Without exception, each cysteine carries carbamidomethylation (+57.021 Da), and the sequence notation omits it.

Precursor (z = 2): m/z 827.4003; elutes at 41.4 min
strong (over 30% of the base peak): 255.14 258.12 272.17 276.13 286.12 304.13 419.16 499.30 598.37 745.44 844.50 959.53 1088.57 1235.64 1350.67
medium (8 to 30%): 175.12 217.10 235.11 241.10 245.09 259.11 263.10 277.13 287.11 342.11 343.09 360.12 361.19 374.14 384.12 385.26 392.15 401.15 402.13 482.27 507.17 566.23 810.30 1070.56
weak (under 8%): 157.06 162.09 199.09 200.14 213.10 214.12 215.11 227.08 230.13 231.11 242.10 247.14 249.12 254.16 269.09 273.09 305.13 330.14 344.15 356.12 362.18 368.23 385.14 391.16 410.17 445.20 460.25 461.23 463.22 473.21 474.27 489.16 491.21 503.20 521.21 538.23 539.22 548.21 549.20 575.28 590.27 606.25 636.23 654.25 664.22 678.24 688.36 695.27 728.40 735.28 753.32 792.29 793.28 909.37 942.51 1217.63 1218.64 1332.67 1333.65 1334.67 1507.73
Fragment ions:
y1 175.12
y2 272.17
y3 385.26
y4 499.30
y5 598.37
y6 745.44
y7 844.50
y8 959.53
y9 1088.57
y10 1235.64
y11 1350.67
b1 157.06
b2 304.13
b3 419.16
b4 566.23
b5 695.27
b6 810.30
b7 909.37
y2-H2O 254.16
y2-NH3 255.14
y3-NH3 368.23
y4-NH3 482.27
y8-NH3 942.51
y9-H2O 1070.56
y10-H2O 1217.63
y11-NH3 1333.65
b2-H2O 286.12
b2-NH3 287.11
b3-H2O 401.15
b3-NH3 402.13
b4-H2O 548.21
b4-NH3 549.20
b5-NH3 678.24
b6-H2O 792.29
a2 276.13
a3 391.16
a4 538.23
VN internal 214.12
FD-CO internal 235.11
VF internal 247.14
FD internal 263.10
FVN internal 361.19
DFE-H2O internal 374.14
DFE internal 392.15
FDF internal 410.17
VFVN internal 460.25
FVNI internal 474.27
FEDV internal 491.21
DFED internal 507.17
y10-H2O isotope 1218.64
Match: [Acetyl]-NFDFEDVFVNIPR
Reliability: less likely
Observed mass: 1652.786 Da

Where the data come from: The sample under study is from Mus musculus. The study tests whether a peripheral nerve crush injury triggers dystonia-like movement in mice carrying the DYT-TOR1A knock-in mutation, compared with wild-type mice. Cortex, striatum and cerebellum from injured and naive animals were profiled by proteomics as part of a multi-omic analysis. Protease: trypsin. Instrument = Orbitrap Fusion; fragmentation = HCD.